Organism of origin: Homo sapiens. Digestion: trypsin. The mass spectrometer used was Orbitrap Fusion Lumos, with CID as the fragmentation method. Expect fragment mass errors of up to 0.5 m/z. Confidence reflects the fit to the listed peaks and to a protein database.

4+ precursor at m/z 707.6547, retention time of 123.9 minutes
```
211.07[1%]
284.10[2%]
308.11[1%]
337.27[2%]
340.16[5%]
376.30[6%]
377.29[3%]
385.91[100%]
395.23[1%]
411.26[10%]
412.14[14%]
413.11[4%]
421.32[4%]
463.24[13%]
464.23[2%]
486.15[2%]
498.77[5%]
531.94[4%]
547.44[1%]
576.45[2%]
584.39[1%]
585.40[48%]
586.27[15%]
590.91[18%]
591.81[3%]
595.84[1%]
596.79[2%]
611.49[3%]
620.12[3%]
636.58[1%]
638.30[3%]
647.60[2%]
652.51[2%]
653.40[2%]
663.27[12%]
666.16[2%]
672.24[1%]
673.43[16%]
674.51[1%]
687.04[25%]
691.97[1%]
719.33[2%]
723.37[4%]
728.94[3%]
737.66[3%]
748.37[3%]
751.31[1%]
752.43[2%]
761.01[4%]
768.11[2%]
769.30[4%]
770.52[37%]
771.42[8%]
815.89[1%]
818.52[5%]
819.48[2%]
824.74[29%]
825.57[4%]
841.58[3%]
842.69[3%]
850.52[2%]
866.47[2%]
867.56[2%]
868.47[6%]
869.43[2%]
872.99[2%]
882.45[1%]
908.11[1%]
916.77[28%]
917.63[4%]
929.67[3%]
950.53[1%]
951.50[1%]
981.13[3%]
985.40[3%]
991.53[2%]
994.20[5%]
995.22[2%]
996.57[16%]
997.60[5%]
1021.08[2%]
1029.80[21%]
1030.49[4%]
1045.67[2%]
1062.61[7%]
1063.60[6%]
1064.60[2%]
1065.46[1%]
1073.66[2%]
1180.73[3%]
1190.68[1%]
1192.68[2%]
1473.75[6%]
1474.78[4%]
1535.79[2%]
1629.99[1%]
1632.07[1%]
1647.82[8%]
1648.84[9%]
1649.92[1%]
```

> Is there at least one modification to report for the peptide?
Yes. On the peptide: a TMT 6/10/11-plex tag on the N-terminus and a TMT 6/10/11-plex tag on K24.

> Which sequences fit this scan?
1) [TMT6plex]-AGAGVPGEQPVDLNLPLEAPPISK[TMT6plex] (99%)

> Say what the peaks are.
y1 = 376.30, y2 = 463.24, y3 = 576.45, y4 = 673.43, y5 = 770.52, y5++ = 385.91, y6 = 841.58, y6++ = 421.32, y9 = 1180.73, y9++ = 590.91, y10++ = 647.60, y12++ = 761.01, y13++ = 818.52, y15++ = 916.77, b5 = 585.40, b8 = 868.47, b9 = 996.57, b15 = 1647.82, b15++ = 824.74, b17++ = 929.67, b18++ = 994.20, b19++ = 1029.80, b2-H2O = 340.16, b3-H2O = 411.26, y2 isotope = 464.23, b5 isotope = 586.27, y4 isotope = 674.51, y5 isotope = 771.42, b8 isotope = 869.43, b9 isotope = 997.60, b15 isotope = 1648.84

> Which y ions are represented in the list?
y1, y2, y3, y4, y5, y6, y9, y10, y12, y13 and y15.

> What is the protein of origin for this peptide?
Protein AHNAK2 (AHNAK2, Q8IVF2), residues 5439 to 5462.